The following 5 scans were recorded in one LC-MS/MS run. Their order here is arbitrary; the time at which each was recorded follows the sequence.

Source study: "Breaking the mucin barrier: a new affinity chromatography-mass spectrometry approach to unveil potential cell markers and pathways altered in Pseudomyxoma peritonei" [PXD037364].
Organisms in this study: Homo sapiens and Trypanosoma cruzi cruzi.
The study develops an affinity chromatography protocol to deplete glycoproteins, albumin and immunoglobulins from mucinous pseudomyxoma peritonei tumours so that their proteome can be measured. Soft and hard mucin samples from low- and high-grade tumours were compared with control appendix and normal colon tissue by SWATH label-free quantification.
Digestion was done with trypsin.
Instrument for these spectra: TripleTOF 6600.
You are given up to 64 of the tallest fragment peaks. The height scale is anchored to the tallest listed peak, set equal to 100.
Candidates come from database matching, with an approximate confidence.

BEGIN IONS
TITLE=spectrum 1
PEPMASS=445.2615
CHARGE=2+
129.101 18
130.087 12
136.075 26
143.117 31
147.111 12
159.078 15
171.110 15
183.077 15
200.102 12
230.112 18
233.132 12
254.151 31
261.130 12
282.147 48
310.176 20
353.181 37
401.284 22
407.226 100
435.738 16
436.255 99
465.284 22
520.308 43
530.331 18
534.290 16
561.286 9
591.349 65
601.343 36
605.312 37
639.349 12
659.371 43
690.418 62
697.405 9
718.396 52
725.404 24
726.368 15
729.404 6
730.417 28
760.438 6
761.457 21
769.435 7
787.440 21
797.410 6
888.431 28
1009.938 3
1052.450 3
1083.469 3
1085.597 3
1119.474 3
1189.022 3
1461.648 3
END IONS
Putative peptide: QAVALPYK
Certainty: 99%
Annotated peaks:
  129.101 y_1-H2O
  130.087 y_1-NH3
  136.075 imm Y
  143.117 AV-CO internal
  147.111 y_1
  171.110 AV internal
  183.077 b_2-NH3
  200.102 b_2
  282.147 b_3-NH3
  310.176 y_2
  353.181 b_4-NH3
  407.226 y_3
  436.255 parent-H2O++
  465.284 b_5-H2O
  520.308 y_4
  591.349 y_5
  690.418 y_6
  725.404 b_7-H2O
  726.368 b_7-NH3
  761.457 y_7
RT (min): 30.9

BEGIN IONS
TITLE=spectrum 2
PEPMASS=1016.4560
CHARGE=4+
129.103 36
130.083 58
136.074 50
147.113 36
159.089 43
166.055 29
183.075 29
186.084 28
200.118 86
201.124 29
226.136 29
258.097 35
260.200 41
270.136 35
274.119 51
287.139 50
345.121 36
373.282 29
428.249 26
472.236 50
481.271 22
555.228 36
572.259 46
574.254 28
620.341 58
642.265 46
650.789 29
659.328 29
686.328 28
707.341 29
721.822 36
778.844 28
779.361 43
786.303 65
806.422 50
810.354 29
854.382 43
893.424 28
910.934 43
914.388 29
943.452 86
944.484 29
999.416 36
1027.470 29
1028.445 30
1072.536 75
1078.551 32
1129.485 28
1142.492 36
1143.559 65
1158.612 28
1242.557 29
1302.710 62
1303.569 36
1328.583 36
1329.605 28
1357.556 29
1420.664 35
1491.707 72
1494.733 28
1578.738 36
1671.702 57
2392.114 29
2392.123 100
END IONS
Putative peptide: AQSSC(cam)HDKLDWLDDPC(cam)SLNIESANYAEHWC(cam)SLLK
Certainty: 99%
Annotated peaks:
  129.103 y_1-H2O
  136.074 imm Y
  147.113 y_1
  159.089 imm W
  183.075 b_2-NH3
  201.124 SL internal
  260.200 y_2
  287.139 b_3
  345.121 PC(cam)S internal
  373.282 y_3
  428.249 SLNI internal
  472.236 y_7++
  620.341 y_5
  778.844 b_13++
  806.422 y_6
  854.382 y_14++
  910.934 y_15++
  914.388 b_8
  999.416 b_17-H2O++
  1027.470 b_9
  1072.536 y_8
  1142.492 b_10
  1143.559 y_9
  1328.583 b_11
  1420.664 y_11
  1491.707 y_12
  1578.738 y_13
  1671.702 b_14
  2392.114 y_20
RT (min): 46.4

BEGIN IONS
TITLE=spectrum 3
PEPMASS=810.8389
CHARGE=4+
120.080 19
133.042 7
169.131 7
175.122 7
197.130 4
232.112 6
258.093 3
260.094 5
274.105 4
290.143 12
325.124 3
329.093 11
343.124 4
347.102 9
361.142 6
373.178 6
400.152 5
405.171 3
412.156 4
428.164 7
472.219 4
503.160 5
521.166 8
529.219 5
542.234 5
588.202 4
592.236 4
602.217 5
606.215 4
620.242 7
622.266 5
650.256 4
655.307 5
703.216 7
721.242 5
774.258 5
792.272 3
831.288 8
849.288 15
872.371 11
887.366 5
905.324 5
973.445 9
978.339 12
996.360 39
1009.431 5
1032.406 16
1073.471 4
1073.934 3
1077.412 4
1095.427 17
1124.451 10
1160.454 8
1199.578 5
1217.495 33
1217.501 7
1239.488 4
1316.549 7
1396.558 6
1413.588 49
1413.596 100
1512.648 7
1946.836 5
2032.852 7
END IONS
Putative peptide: EGC(cam)VC(cam)DAGFVLSGDTC(cam)VPVGQC(cam)GC(cam)LHDDR
Certainty: 99%
Annotated peaks:
  120.080 imm F
  175.122 y_1
  197.130 VP internal
  274.105 GDT internal
  290.143 y_2
  329.093 b_3-H2O
  347.102 b_3
  405.171 y_3
  428.164 b_4-H2O
  542.234 y_4
  588.202 b_5-H2O
  650.256 y_11-NH3++
  655.307 y_5
  703.216 b_6-H2O
  774.258 b_7-H2O
  792.272 b_7
  831.288 b_8-H2O
  849.288 b_8
  872.371 y_7
  887.366 y_15++
  978.339 b_9-H2O
  996.360 b_9
  1032.406 y_8
  1073.471 y_19++
  1077.412 b_10-H2O
  1095.427 b_10
  1160.454 y_9
  1217.495 y_10
  1316.549 y_11
  1396.558 y_12-NH3
  1413.596 y_12
  1512.648 y_13
  2032.852 y_18
RT (min): 33.2

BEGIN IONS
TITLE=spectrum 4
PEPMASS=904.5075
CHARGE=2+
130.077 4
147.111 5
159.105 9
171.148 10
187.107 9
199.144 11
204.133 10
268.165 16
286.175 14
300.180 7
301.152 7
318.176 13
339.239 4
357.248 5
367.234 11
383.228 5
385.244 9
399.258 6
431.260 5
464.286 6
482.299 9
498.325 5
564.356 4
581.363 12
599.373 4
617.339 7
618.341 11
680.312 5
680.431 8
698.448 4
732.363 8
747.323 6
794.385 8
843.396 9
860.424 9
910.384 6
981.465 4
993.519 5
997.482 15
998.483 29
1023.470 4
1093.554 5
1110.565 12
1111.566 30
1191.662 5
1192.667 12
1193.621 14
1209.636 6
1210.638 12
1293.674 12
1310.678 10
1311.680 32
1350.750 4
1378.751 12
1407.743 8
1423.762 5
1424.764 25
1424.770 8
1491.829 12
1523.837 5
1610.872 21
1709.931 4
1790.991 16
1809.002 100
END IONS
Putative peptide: VVSVLTVLHQDWLNGK
Certainty: 99%
Annotated peaks:
  147.111 y_1
  171.148 a_2
  187.107 y_2-NH3
  199.144 b_2
  204.133 y_2
  268.165 b_3-H2O
  286.175 b_3
  301.152 y_3-NH3
  318.176 y_3
  357.248 a_4
  367.234 b_4-H2O
  385.244 b_4
  399.258 VSVL internal
  431.260 y_4
  498.325 b_5
  581.363 b_6-H2O
  599.373 b_6
  617.339 y_5
  680.431 b_7-H2O
  698.448 b_7
  732.363 y_6
  843.396 y_7-NH3
  860.424 y_7
  997.482 y_8
  1110.565 y_9
  1191.662 b_11
  1209.636 y_10
  1310.678 y_11
  1423.762 y_12
  1424.770 y_12 isotope
RT (min): 45.6

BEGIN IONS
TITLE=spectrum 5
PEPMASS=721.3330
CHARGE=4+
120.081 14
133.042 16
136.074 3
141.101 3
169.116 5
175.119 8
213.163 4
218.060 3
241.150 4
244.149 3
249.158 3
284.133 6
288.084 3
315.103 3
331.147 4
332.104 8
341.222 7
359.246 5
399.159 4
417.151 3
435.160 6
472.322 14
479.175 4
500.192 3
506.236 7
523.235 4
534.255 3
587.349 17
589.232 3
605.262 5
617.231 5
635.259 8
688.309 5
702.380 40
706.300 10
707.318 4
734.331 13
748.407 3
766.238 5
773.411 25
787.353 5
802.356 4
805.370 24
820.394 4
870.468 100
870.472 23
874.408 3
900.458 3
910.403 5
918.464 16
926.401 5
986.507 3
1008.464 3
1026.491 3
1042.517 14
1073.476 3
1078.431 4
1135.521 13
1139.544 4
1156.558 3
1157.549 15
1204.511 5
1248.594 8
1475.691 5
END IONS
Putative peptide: VPSSYAEALC(cam)GLC(cam)GNFNGDPADDLALR
Certainty: 99%
Annotated peaks:
  120.081 imm F
  133.042 imm C(cam)
  136.074 imm Y
  175.119 y_1
  218.060 C(cam)G internal
  332.104 C(cam)GN internal
  359.246 y_3
  472.322 y_4
  534.255 b_5
  587.349 y_5
  702.380 y_6
  734.331 b_7
  773.411 y_7
  787.353 b_8-H2O
  805.370 b_8
  870.468 y_8
  874.408 y_16++
  900.458 b_9-H2O
  918.464 b_9
  1042.517 y_10
  1135.521 b_11
  1139.544 y_11-NH3
  1156.558 y_11
  1248.594 b_12
RT (min): 48.1